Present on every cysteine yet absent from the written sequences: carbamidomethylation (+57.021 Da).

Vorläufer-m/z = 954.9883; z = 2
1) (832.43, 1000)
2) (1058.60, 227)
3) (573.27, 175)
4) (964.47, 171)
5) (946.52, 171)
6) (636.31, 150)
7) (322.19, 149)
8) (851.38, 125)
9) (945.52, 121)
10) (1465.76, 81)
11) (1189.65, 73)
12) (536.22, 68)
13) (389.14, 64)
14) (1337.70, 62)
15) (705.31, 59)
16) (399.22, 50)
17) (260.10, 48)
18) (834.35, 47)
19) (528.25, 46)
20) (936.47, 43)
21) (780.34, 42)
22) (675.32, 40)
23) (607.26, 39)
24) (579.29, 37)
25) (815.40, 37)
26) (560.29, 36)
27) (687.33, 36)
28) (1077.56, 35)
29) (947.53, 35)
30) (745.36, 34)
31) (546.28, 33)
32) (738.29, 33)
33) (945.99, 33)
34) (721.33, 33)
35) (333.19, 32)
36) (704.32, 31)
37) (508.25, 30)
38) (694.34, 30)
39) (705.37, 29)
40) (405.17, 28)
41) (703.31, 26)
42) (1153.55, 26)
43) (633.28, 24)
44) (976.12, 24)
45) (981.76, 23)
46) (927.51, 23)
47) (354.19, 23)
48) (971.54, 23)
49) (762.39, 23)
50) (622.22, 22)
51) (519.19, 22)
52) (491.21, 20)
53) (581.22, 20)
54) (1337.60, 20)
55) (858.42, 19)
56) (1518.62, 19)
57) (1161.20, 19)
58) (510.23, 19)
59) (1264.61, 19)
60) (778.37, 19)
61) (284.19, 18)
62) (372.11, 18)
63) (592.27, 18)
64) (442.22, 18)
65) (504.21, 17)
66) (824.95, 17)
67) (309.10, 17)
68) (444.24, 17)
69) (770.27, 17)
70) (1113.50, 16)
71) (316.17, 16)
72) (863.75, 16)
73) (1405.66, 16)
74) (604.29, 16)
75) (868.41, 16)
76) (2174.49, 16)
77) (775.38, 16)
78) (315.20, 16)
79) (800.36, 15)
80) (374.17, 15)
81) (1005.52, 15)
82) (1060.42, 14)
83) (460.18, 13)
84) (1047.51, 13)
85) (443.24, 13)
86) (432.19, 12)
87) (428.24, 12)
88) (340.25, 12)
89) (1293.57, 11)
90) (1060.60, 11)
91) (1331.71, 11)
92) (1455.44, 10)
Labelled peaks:
| m/z | ion |
|---|---|
| 322.19 | y2 |
| 508.25 | y4 |
| 579.29 | y5 |
| 636.31 | y6 |
| 832.43 | y8 |
| 945.52 | y9 |
| 1058.60 | y10 |
| 1189.65 | y11 |
| 1465.76 | y13 |
| 316.17 | b3 |
| 444.24 | b4 |
| 573.27 | b5 |
| 851.38 | b7 |
| 964.47 | b8 |
| 1077.56 | b9 |
| 815.40 | y8-NH3 |
| 703.31 | b6-NH3 |
| 834.35 | b7-NH3 |
| 936.47 | a8 |
| 945.99 | p-H2O^2 |
| 536.22 | internal MQEF |
Candidate sequences:
1. LAMQEFMILPVGAAN(deam)FR, very strong
Molecular formula: C87H137N21O23S2; Theoretical neutral mass: 1907.9638 Da; Mass error: -0.9 ppm; Cleavages seen: 11 of 16; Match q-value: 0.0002; Precursor neutral mass: 1907.962 Da

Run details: Organism of origin: Homo sapiens. The digestion used trypsin. The measurements were made on timsTOF Pro. Note that fragments of known charge are reported as if singly charged.